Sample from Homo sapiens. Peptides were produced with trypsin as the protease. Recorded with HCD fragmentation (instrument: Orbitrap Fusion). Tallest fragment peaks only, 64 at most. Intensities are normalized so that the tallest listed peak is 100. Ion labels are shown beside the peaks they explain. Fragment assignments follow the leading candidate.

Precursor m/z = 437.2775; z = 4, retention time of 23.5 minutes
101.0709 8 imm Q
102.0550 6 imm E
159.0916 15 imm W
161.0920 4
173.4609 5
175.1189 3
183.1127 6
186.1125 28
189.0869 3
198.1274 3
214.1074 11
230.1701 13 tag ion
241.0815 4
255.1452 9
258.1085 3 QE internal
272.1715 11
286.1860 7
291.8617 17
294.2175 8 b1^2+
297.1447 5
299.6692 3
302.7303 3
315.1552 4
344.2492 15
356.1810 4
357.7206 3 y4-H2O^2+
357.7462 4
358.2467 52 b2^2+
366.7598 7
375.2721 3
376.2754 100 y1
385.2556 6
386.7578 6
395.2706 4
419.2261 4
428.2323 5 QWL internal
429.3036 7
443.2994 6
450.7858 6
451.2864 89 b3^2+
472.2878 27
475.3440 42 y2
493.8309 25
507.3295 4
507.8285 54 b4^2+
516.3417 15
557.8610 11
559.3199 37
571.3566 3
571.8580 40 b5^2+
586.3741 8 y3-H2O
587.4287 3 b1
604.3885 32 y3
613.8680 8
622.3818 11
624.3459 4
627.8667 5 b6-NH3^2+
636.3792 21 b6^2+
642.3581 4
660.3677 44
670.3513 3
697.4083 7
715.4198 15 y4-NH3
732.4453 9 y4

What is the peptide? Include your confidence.
(+229.16)-K(+229.16)QWLQEVK(+229.16) (prob. 99%)